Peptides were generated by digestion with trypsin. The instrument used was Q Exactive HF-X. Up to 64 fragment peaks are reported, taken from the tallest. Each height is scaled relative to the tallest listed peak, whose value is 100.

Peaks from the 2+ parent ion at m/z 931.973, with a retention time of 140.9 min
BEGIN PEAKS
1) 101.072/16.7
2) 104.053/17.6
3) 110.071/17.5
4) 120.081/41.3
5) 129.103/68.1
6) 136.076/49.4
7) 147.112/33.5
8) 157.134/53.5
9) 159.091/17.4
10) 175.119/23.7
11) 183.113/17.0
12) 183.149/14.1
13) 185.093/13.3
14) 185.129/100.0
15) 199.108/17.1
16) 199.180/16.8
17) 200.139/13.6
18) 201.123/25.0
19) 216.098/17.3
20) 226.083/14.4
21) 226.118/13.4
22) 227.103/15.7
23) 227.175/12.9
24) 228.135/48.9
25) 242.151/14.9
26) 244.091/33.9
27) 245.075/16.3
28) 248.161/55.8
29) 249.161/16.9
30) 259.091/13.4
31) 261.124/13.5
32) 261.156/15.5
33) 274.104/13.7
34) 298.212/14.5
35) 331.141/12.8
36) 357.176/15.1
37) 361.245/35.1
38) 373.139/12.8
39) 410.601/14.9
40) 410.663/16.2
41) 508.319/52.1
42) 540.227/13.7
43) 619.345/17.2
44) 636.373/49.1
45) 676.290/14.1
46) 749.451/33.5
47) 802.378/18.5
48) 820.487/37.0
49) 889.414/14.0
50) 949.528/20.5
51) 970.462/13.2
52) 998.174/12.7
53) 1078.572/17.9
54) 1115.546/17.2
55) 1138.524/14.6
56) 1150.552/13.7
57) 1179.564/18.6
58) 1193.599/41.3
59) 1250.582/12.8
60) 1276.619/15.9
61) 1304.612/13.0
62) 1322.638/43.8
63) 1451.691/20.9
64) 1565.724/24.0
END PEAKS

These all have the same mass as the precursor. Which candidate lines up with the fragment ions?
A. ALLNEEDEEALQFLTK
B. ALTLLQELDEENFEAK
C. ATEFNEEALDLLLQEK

Choice A (ALLNEEDEEALQFLTK).

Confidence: 0.99
Peaks accounted for:
mz,ion
185.129,b2
129.103,y1-H2O
248.161,y2
157.134,a2
508.319,y4
636.373,y5
228.135,int LN
1322.638,y11
120.081,Imm-F
1193.599,y10
820.487,y7
361.245,y3
244.091,int NE
147.112,y1
749.451,y6
1565.724,y13
1451.691,y12
949.528,y8
1078.572,y9
216.098,int NE-CO
619.345,y5-NH3
199.180,int LL-CO
101.072,Imm-Q
245.075,int ED
357.176,int LNE
242.151,int LQ
298.212,b3
226.083,int NE-H2O
200.139,int LN-CO
259.091,int EE
1304.612,y11-H2O
227.175,int LL